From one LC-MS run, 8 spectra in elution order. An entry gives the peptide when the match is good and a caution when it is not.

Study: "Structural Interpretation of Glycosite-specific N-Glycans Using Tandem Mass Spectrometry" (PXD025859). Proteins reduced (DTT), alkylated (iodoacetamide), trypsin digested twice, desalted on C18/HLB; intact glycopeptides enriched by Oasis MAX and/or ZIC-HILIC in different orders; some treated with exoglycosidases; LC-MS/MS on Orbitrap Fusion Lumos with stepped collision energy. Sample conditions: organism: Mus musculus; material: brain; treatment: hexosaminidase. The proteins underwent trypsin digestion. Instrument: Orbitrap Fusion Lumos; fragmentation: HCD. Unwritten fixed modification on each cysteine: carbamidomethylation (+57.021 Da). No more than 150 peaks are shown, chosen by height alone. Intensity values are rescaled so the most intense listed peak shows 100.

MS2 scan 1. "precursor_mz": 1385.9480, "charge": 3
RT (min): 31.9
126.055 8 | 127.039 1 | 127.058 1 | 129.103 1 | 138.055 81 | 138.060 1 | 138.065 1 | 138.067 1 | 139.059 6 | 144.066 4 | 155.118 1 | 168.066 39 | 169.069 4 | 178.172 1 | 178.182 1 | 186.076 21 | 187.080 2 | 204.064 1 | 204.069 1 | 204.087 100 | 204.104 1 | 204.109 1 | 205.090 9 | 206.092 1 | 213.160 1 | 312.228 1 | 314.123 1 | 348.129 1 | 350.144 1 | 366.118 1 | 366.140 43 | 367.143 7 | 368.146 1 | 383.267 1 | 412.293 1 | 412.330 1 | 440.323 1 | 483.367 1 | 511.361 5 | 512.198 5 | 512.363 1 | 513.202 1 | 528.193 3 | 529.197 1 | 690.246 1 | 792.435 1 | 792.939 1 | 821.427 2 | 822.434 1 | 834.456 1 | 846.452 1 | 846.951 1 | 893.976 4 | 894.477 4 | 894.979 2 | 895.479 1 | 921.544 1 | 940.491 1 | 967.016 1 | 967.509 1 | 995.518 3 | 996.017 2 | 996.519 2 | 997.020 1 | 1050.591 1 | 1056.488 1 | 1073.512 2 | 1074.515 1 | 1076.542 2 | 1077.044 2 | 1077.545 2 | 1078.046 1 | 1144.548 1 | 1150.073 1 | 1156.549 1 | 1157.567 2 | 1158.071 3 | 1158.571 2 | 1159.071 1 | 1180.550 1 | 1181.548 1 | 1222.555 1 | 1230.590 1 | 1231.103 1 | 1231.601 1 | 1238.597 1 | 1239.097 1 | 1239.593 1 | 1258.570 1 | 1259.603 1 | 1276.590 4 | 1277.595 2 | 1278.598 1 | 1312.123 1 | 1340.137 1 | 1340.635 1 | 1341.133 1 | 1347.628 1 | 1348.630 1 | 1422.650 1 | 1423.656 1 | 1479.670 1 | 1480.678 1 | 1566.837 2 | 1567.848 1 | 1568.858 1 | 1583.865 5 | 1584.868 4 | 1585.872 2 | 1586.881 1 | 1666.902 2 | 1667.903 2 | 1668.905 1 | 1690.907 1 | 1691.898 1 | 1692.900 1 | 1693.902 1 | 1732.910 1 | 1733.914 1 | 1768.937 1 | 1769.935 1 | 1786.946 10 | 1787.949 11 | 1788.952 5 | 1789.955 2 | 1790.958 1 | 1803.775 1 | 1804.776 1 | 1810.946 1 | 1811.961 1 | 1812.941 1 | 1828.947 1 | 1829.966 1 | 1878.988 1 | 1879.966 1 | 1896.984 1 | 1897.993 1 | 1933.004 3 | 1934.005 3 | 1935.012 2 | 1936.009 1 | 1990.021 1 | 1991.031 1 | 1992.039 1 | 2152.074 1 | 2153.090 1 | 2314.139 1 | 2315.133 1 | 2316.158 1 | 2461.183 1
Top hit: no reliable match

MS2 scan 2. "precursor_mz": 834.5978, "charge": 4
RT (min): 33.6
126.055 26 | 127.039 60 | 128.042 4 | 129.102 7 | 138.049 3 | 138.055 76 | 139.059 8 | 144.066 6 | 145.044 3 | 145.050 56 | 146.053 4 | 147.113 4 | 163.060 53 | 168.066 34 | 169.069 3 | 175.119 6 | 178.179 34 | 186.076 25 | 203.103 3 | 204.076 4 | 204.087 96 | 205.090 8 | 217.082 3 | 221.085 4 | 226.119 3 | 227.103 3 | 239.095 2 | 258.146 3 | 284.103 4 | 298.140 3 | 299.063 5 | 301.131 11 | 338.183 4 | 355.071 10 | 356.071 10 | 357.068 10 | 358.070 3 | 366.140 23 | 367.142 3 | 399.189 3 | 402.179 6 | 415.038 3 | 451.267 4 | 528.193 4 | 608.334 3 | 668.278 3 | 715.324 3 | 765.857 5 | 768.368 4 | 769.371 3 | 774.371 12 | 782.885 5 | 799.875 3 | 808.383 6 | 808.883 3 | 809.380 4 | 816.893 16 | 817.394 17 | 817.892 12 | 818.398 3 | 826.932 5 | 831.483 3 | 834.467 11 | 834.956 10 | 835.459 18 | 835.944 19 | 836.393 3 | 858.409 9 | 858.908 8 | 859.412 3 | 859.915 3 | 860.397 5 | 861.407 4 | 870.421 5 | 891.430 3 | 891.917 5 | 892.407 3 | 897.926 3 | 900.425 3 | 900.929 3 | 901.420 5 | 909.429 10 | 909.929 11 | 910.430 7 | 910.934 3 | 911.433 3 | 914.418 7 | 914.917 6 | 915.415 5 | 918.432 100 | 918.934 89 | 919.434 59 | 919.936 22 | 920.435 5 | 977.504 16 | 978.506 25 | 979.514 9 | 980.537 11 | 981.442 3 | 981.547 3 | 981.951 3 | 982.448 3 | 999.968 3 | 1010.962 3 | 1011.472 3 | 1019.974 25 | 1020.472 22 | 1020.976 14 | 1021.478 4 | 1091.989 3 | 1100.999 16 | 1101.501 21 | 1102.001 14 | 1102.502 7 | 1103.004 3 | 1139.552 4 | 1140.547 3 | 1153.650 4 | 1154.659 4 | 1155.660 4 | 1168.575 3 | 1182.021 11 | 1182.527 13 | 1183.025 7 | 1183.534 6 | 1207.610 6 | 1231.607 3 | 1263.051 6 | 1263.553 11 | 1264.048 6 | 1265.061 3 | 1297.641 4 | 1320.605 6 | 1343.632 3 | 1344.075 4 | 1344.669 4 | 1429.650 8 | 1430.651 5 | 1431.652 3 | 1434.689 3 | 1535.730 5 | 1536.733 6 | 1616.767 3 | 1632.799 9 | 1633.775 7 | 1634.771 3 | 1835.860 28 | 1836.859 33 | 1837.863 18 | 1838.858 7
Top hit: YHTHEN(HexNAc2Hex8)GTLEIYR
Assignment confidence: 0.90
Modifications: an N-glycan of composition HexNAc2Hex8 on N6; Calculated monoisotopic mass: 3334.3506 Da; Precursor error: +3.5 ppm; Protein's organism: Mus musculus; Order not fixed by the main ion series: Y1-H2, H4-E5, N6-E10
Matched peaks:
y1 175.119
y2 338.183
y3 451.267
y10 1231.607
b2 301.131
b3 402.179
b5 668.278
HexNAc fragment oxonium 138.055
HexNAc fragment oxonium 144.066
HexNAc-2H2O oxonium 168.066
HexNAc-H2O oxonium 186.076
HexNAc oxonium 204.087
HexHexNAc oxonium 366.140
Hex2HexNAc oxonium 528.193
Y0++ 816.893
Y1++ 918.432
Y2++ 1019.974
Y3++ 1100.999
Y4++ 1182.021
Y5++ 1263.051
Y1 1835.860
HexNAc fragment oxonium isotope 139.059
HexNAc-2H2O oxonium isotope 169.069
HexNAc oxonium isotope 205.090
HexHexNAc oxonium isotope 367.142
Y0++ isotope 817.394
Y0++ 2nd isotope 817.892
Y0++ 3rd isotope 818.398
Y1++ isotope 918.934
Y1++ 2nd isotope 919.434
Y1++ 3rd isotope 919.936
Y2++ isotope 1020.472
Y2++ 2nd isotope 1020.976
Y2++ 3rd isotope 1021.478
Y3++ isotope 1101.501
Y3++ 2nd isotope 1102.001
Y3++ 3rd isotope 1102.502
Y4++ isotope 1182.527
Y4++ 2nd isotope 1183.025
Y4++ 3rd isotope 1183.534
Y5++ isotope 1263.553
Y5++ 2nd isotope 1264.048
Y1 isotope 1836.859
Y1 2nd isotope 1837.863
Y1 3rd isotope 1838.858

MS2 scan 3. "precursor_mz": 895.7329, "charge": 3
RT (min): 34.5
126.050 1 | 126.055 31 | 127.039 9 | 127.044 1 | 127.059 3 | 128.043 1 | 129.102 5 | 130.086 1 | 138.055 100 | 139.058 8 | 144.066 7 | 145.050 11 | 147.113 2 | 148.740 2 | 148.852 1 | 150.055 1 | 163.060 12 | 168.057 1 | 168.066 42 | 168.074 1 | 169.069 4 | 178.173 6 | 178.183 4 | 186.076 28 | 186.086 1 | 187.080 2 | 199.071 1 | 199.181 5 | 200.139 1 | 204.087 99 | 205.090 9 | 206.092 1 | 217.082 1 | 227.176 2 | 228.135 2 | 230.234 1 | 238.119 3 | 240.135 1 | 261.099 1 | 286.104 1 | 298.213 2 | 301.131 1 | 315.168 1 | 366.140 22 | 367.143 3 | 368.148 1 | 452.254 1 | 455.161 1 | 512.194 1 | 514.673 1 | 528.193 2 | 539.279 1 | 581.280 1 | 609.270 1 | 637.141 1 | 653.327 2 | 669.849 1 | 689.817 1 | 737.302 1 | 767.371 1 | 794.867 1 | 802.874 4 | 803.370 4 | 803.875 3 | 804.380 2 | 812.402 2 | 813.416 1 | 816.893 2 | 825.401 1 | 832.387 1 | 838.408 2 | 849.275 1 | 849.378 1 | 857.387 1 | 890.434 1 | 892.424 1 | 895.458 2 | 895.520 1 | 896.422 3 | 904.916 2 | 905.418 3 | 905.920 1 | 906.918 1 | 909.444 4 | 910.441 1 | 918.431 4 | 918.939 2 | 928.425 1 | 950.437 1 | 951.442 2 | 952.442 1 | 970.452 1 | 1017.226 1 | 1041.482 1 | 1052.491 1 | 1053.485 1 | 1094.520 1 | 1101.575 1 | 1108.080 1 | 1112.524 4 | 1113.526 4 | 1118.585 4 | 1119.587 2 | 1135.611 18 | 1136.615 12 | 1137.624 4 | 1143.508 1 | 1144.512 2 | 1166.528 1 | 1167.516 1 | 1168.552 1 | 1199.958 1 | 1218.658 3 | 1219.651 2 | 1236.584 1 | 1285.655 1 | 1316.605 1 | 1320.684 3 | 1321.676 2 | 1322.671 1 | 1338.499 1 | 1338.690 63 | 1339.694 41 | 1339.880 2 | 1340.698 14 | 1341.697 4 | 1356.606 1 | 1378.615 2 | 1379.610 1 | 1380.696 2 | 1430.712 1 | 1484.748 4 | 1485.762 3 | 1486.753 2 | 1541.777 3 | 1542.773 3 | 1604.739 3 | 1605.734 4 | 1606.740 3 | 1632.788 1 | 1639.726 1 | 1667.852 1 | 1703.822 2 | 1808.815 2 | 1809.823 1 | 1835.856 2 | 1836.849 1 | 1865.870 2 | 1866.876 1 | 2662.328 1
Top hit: IIAANNSGTFK carrying about 1550 Da of N-glycan of unsettled composition
Assignment confidence: 0.90
Matched peaks:
y1 147.113
y6 653.327
y8 838.408
y9 909.444
b2 227.176
b3 298.213
y1-H2O 129.102
a2 199.181
HexNAc fragment oxonium 138.055
HexNAc fragment oxonium 144.066
HexNAc-2H2O oxonium 168.066
HexNAc-H2O oxonium 186.076
HexNAc oxonium 204.087
HexHexNAc oxonium 366.140
HexHexNAcFuc oxonium 512.194
Hex2HexNAc oxonium 528.193
Y1++ 669.849
Y0 1135.611
Y1 1338.690
Y1+Fuc 1484.748
Y2 1541.777
Y3 1703.822
Y4 1865.870
internal-AN 186.086
HexNAc fragment oxonium isotope 139.058
HexNAc-2H2O oxonium isotope 169.069
HexNAc-H2O oxonium isotope 187.080
HexNAc oxonium isotope 205.090
HexNAc oxonium 2nd isotope 206.092
HexHexNAc oxonium isotope 367.143
HexHexNAc oxonium 2nd isotope 368.148
y9 isotope 910.441
Y0 isotope 1136.615
Y0 2nd isotope 1137.624
Y1 isotope 1339.694
Y1 2nd isotope 1340.698
Y1 3rd isotope 1341.697
Y1+Fuc isotope 1485.762
Y1+Fuc 2nd isotope 1486.753
Y2 isotope 1542.773
Y4 isotope 1866.876

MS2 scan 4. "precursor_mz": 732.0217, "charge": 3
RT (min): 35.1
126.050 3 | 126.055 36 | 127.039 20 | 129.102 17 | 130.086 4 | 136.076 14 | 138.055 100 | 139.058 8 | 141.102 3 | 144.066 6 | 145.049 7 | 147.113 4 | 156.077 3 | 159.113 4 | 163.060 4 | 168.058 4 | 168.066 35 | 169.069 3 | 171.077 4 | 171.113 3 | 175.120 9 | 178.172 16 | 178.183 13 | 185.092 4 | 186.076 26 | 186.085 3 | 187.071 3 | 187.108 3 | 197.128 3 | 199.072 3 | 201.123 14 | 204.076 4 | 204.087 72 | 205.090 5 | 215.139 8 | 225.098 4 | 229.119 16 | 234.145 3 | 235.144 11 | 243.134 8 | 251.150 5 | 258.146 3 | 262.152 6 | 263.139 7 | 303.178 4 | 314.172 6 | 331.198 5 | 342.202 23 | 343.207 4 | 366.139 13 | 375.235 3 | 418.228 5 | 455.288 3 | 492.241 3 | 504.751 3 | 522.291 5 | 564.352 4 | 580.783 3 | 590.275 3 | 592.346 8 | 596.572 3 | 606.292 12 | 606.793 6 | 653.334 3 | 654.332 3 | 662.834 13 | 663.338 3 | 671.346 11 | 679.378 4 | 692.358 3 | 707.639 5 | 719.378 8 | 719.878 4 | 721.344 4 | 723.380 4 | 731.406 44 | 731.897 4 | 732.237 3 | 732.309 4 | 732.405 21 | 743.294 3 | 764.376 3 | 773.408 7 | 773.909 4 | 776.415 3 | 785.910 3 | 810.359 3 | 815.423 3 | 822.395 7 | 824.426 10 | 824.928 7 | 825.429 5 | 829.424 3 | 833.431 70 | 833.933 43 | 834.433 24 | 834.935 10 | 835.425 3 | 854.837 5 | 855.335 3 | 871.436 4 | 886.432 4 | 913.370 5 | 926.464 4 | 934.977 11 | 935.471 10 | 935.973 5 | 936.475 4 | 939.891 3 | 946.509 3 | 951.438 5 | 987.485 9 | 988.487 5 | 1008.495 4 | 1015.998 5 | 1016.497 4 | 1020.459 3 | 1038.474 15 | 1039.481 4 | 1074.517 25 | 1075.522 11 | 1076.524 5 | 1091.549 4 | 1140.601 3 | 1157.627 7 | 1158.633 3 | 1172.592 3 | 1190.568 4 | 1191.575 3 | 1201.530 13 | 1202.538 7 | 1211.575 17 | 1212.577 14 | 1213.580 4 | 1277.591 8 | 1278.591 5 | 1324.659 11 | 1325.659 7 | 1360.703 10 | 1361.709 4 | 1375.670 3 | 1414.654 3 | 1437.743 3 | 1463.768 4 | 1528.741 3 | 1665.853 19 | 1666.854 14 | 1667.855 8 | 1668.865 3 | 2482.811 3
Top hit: DIILHSTGHN(HexNAc2Hex2)ISR with an M+1 precursor
Assignment confidence: 0.90
Modifications: an N-glycan of composition HexNAc2Hex2 on N10; Calculated monoisotopic mass: 2192.0332 Da; Protein's organism: Mus musculus; Order not fixed by the main ion series: D1-I2, T7-N10
Matched peaks:
y1 175.120
y2 262.152
y3 375.235
y8 871.436
y9 1008.495
y9++ 504.751
b2 229.119
b3 342.202
b4 455.288
b5 592.346
b6 679.378
a2 201.123
a5 564.352
HexNAc fragment oxonium 138.055
HexNAc fragment oxonium 144.066
HexNAc-2H2O oxonium 168.066
HexNAc-H2O oxonium 186.076
HexNAc oxonium 204.087
HexHexNAc oxonium 366.139
Y1++ 833.431
Y2++ 934.977
Y3++ 1015.998
Y1 1665.853
internal-HS 225.098
internal-LH 251.150
HexNAc fragment oxonium isotope 139.058
HexNAc-2H2O oxonium isotope 169.069
HexNAc oxonium isotope 205.090
b3 isotope 343.207
Y1++ isotope 833.933
Y1++ 2nd isotope 834.433
Y1++ 3rd isotope 834.935
Y2++ isotope 935.471
Y2++ 2nd isotope 935.973
Y2++ 3rd isotope 936.475
Y3++ isotope 1016.497
Y1 isotope 1666.854
Y1 2nd isotope 1667.855
Y1 3rd isotope 1668.865

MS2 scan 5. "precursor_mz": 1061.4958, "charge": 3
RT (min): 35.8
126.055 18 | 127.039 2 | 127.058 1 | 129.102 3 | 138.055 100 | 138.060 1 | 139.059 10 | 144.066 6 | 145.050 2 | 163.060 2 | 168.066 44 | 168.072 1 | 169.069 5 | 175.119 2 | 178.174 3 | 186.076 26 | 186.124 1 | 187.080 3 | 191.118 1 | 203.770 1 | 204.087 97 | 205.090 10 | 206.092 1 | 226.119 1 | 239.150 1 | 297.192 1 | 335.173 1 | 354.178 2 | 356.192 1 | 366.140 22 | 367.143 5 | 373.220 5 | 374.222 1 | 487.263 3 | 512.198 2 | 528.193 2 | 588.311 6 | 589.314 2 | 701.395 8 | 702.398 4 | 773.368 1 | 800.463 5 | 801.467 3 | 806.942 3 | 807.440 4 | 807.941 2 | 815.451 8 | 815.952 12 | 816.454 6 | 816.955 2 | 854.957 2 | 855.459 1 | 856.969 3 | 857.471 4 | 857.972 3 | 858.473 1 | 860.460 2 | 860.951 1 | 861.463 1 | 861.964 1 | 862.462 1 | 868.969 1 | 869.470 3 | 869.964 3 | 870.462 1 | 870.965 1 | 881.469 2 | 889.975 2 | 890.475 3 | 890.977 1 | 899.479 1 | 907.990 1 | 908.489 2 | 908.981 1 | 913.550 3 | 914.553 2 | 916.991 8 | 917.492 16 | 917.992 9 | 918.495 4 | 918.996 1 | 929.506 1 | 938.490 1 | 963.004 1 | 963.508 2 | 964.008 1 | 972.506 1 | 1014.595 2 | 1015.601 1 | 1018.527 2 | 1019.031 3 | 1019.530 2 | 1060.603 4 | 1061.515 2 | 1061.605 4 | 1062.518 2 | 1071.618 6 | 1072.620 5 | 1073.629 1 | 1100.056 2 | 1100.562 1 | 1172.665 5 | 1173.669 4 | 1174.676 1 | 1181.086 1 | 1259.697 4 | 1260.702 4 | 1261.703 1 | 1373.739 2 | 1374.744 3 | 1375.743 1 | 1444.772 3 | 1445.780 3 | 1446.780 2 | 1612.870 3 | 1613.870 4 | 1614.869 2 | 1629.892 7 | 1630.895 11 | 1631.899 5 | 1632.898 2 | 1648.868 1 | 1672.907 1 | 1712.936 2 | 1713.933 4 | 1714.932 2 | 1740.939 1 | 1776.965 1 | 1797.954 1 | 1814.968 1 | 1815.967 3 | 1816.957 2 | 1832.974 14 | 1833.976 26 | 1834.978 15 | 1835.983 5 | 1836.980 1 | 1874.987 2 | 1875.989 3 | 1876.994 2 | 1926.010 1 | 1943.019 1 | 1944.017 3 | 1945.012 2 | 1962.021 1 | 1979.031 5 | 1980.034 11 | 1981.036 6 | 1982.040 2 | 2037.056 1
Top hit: unassigned

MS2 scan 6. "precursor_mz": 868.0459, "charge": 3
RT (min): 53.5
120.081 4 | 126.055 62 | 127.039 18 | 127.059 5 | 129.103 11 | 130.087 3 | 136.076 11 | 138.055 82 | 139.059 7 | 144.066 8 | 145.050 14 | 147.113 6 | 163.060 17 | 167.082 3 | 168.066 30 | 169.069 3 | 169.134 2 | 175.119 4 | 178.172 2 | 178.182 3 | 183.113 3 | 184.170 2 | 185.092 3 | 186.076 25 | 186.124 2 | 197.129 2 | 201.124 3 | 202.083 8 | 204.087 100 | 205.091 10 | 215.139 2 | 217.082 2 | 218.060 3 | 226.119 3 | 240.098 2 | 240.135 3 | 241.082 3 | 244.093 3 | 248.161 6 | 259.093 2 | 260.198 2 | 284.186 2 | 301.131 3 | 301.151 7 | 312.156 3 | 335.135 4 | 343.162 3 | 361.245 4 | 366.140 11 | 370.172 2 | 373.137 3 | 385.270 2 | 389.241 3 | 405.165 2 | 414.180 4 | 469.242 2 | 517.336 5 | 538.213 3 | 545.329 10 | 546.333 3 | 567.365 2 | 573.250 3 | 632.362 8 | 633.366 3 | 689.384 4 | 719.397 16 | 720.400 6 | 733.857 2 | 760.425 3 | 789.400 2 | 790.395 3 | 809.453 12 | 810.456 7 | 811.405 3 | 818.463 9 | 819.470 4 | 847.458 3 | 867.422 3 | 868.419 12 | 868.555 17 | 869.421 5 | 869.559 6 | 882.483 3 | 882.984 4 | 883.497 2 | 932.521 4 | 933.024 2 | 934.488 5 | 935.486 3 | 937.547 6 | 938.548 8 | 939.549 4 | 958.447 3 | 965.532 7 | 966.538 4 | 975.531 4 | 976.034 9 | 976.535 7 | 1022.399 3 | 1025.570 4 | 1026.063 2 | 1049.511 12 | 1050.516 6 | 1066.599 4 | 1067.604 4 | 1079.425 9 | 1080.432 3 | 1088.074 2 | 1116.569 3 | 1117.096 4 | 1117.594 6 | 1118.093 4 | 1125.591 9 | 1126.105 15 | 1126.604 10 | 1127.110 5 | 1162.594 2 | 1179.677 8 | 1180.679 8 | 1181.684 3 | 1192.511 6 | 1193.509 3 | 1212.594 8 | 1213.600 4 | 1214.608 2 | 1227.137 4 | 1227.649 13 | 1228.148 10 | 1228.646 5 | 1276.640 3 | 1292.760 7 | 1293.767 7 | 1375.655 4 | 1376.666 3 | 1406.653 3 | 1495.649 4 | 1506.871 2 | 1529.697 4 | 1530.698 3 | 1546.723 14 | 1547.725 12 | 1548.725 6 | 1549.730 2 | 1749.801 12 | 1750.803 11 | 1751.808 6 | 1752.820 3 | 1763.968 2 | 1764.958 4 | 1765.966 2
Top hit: GNYSCFVSSPSITK with an N-glycan of about 1054 Da, composition not settled, taking the precursor as the M+1 isotope peak
Assignment confidence: 0.90
Matched peaks:
y1 147.113
y2 248.161
y3 361.245
y5 545.329
y6 632.362
y7 719.397
y8 818.463
y9 965.532
y11 1212.594
y12 1375.655
b3 335.135
y1-H2O 129.103
y1-NH3 130.087
HexNAc fragment oxonium 138.055
HexNAc fragment oxonium 144.066
HexNAc-2H2O oxonium 168.066
HexNAc-H2O oxonium 186.076
HexNAc oxonium 204.087
HexHexNAc oxonium 366.140
Y0 1546.723
Y1 1749.801
internal-SP-H2O 167.082
internal-SI-H2O 183.113
internal-SP 185.092
internal-IT-H2O 197.129
internal-SI 201.124
internal-IT 215.139
F immonium 120.081
Y immonium 136.076
HexNAc fragment oxonium isotope 139.059
HexNAc-2H2O oxonium isotope 169.069
HexNAc oxonium isotope 205.091
y5 isotope 546.333
y6 isotope 633.366
y7 isotope 720.400
y8 isotope 819.470
y9 isotope 966.538
y11 isotope 1213.600
y11 2nd isotope 1214.608
y12 isotope 1376.666
Y0 isotope 1547.725
Y0 2nd isotope 1548.725
Y0 3rd isotope 1549.730
Y1 isotope 1750.803
Y1 2nd isotope 1751.808
Y1 3rd isotope 1752.820

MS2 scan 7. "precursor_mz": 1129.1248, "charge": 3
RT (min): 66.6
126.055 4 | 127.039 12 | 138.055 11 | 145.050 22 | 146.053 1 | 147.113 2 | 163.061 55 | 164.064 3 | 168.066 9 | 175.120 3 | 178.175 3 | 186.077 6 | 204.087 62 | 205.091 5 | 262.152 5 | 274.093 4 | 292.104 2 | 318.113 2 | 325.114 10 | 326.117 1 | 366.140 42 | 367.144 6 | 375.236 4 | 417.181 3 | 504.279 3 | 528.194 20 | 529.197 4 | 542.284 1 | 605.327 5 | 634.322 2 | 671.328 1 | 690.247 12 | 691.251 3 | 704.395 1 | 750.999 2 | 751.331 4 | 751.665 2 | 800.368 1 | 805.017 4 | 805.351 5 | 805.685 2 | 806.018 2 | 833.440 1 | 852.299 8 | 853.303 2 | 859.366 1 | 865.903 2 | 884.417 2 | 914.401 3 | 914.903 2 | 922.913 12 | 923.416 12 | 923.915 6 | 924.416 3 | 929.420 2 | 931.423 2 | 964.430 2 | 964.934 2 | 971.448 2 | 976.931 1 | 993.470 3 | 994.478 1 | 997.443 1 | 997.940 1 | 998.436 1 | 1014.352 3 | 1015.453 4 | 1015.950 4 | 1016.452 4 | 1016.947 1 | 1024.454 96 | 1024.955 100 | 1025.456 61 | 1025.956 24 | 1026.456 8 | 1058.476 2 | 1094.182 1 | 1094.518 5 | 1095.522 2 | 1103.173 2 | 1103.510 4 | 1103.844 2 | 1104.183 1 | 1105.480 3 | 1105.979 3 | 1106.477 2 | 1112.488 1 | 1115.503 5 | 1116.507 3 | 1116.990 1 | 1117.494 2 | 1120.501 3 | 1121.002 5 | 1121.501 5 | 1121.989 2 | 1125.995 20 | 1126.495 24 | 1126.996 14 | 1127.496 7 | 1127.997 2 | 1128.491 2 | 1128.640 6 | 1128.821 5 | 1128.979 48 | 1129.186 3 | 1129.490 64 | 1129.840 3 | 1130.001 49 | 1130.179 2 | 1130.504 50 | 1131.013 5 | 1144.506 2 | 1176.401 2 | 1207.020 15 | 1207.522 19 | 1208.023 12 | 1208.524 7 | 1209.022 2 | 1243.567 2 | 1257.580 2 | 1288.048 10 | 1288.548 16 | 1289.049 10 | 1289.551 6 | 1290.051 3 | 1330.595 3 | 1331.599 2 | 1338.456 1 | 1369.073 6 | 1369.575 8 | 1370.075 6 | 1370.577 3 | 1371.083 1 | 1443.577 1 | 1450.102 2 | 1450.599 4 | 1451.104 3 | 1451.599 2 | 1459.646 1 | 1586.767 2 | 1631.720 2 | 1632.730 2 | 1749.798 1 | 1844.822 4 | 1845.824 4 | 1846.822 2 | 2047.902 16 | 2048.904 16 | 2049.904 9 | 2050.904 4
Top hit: DAMVGNYTCEVTELSR, glycosylated (about 1541 Da of glycan, composition uncertain)
Assignment confidence: 0.90
Matched peaks:
y1 175.120
y2 262.152
y3 375.236
y4 504.279
y5 605.327
y6 704.395
y7 833.440
y8 993.470
y9 1094.518
y10 1257.580
b3 318.113
b4 417.181
HexNAc fragment oxonium 138.055
HexNAc-2H2O oxonium 168.066
HexNAc-H2O oxonium 186.077
HexNAc oxonium 204.087
HexHexNAc oxonium 366.140
Hex2HexNAc oxonium 528.194
Y2+++ 750.999
Y3+++ 805.017
Y0++ 922.913
Y1++ 1024.454
Y2++ 1125.995
Y3++ 1207.020
Y4++ 1288.048
Y5++ 1369.073
Y0 1844.822
Y1 2047.902
HexNAc oxonium isotope 205.091
HexHexNAc oxonium isotope 367.144
Hex2HexNAc oxonium isotope 529.197
Y2+++ isotope 751.331
Y2+++ 2nd isotope 751.665
Y3+++ isotope 805.351
Y3+++ 2nd isotope 805.685
Y3+++ 3rd isotope 806.018
Y0++ isotope 923.416
Y0++ 2nd isotope 923.915
Y0++ 3rd isotope 924.416
y8 isotope 994.478
Y1++ isotope 1024.955
Y1++ 2nd isotope 1025.456
Y1++ 3rd isotope 1025.956
y9 isotope 1095.522
Y2++ isotope 1126.495
Y2++ 2nd isotope 1126.996
Y2++ 3rd isotope 1127.496
Y3++ isotope 1207.522
Y3++ 2nd isotope 1208.023
Y3++ 3rd isotope 1208.524
Y4++ isotope 1288.548
Y4++ 2nd isotope 1289.049
Y4++ 3rd isotope 1289.551
Y5++ isotope 1369.575
Y5++ 2nd isotope 1370.075
Y5++ 3rd isotope 1370.577
Y0 isotope 1845.824
Y0 2nd isotope 1846.822
Y1 isotope 2048.904
Y1 2nd isotope 2049.904
Y1 3rd isotope 2050.904

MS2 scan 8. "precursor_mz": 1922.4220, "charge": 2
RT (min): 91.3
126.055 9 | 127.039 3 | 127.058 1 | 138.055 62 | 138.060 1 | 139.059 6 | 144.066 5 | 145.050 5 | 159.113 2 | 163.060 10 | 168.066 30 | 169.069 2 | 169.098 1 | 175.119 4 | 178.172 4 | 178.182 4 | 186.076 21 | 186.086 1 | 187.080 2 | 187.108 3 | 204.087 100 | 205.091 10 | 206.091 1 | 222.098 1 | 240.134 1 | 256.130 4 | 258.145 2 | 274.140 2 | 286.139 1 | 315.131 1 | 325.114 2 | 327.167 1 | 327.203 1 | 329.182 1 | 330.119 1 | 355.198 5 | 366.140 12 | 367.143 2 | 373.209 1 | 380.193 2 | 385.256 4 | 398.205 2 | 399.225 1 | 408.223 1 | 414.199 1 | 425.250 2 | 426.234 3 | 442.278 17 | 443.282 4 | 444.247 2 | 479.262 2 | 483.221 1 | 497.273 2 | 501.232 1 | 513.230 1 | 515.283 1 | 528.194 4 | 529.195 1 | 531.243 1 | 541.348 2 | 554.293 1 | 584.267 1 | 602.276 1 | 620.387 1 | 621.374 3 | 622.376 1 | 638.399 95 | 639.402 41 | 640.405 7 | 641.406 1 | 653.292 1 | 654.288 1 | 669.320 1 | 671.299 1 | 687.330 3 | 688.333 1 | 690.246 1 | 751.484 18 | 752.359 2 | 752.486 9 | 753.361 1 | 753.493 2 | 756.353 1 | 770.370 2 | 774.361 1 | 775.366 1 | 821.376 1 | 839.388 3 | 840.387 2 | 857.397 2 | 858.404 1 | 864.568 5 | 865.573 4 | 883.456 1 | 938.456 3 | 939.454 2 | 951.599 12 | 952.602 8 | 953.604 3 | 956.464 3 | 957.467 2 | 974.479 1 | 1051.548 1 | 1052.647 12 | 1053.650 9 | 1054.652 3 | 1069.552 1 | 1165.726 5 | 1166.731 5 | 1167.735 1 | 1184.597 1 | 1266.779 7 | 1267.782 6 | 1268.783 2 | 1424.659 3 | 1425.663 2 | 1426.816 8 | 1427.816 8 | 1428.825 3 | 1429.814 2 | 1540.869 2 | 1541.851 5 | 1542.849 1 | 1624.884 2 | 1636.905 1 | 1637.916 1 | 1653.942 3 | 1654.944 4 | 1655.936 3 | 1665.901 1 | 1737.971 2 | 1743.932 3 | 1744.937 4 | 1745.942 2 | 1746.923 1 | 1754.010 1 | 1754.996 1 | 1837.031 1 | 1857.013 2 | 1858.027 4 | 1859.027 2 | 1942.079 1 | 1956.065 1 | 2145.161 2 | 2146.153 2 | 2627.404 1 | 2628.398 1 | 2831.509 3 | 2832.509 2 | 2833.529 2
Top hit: no peptide assigned